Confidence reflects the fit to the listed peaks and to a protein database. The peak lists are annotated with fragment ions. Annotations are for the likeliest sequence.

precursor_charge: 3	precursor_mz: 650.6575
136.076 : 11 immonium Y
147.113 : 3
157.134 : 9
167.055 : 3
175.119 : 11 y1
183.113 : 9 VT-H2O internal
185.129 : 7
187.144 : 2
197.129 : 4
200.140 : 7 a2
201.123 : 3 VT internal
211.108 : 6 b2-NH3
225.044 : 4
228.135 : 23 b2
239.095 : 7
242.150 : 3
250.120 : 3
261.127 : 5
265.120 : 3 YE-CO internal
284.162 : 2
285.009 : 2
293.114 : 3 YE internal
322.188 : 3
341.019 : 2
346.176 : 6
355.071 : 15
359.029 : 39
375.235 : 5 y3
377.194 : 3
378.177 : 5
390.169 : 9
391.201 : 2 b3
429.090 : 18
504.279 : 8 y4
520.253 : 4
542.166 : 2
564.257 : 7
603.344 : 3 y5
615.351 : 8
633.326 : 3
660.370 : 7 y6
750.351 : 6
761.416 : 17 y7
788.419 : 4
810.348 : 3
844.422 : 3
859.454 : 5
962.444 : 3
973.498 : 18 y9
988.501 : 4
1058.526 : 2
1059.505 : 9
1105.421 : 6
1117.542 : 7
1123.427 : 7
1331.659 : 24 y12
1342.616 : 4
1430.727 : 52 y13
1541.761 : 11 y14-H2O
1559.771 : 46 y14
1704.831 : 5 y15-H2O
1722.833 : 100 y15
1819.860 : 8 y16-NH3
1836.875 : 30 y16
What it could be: {"LNYEVSRDPDTGVEVTR": "99%"}
Molecular formula: C82H132N24O31 | Theoretical neutral mass: 1948.9490 Da | Mass error: +0.8 ppm | Share of listed intensity explained: 63% | Bonds covered: 12 of 16 | Neutral mass: 1948.951 Da | Order taken from the database: S6-D8, P9-D10, V15-T16

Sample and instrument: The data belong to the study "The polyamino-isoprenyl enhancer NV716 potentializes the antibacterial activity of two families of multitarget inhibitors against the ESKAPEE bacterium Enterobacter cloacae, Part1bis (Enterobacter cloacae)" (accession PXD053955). The sample was taken from Enterobacter cloacae. Proteins were proteolysed with trypsin. The spectra were recorded on Q Exactive Plus. Multiply charged fragments may be listed at their singly charged m/z, since the data were charge-deconvoluted.